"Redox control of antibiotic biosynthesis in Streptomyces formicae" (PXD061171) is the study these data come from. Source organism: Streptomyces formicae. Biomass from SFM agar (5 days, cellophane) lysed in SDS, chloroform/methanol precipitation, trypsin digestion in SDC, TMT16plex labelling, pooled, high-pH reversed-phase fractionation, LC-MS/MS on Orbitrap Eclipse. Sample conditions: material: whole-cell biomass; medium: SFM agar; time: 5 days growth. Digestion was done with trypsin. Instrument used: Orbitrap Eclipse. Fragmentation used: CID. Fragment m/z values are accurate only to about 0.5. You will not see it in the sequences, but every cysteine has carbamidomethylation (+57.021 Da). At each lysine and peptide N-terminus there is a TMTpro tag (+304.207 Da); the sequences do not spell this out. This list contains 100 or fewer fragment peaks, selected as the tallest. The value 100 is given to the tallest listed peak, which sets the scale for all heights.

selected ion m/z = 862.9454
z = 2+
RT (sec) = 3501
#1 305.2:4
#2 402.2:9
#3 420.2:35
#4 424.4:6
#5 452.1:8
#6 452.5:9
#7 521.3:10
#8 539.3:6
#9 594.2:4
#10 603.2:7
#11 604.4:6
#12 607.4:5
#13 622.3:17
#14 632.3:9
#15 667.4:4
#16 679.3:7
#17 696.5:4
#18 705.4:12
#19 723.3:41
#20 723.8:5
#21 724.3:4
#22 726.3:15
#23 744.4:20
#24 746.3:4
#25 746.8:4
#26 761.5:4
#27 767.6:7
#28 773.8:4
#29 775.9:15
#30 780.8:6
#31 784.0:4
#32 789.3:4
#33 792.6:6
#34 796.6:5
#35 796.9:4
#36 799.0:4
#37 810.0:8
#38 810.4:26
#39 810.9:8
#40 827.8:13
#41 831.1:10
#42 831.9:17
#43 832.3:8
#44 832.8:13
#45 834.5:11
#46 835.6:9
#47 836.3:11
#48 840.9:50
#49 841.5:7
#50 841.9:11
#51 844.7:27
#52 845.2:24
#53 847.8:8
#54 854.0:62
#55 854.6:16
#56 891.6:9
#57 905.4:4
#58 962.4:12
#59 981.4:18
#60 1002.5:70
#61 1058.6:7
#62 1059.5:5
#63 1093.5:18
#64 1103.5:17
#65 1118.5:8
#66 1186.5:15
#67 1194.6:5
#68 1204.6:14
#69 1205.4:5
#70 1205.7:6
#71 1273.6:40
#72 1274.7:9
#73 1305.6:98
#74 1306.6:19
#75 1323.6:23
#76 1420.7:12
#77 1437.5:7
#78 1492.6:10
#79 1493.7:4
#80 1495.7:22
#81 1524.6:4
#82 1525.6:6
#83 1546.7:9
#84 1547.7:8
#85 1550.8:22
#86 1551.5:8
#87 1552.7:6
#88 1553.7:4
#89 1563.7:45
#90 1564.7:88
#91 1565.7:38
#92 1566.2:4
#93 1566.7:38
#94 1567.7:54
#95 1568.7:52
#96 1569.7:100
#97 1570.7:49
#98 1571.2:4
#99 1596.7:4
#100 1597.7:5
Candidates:
- DTTTPAAMTENLR: near certain
PTMs: only the fixed ones
Formula: C65[13C]7H122N18[15N]2O26S
Precursor mass error: +1.6 ppm
Intensity explained: 33%
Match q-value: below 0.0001
Measured neutral mass: 1723.876 Da
Stretches of unproven order: none
Fragment assignments:
y3 +NLR: 402.2
y5 +TE: 632.3
y7 +AM: 834.5
y8 +A: 905.4
y9 +P: 1002.5
y10 +T: 1103.5
y11 +T: 1204.6
y12 +T: 1305.6
b1 +D: 420.2
b2 +T: 521.3
b3 +T: 622.3
b4 +T: 723.3
b7 +PAA: 962.4
b8 +M: 1093.5
b9 +T: 1194.6
b10 +E: 1323.6
b11 +N: 1437.5
b12 +L: 1550.8
y6-17: 746.3
y11-18: 1186.5
b4-18: 705.4
b11-17: 1420.7
a5: 792.6
precursor-18(2+): 854.0
y11+i: 1205.4
y12+i: 1306.6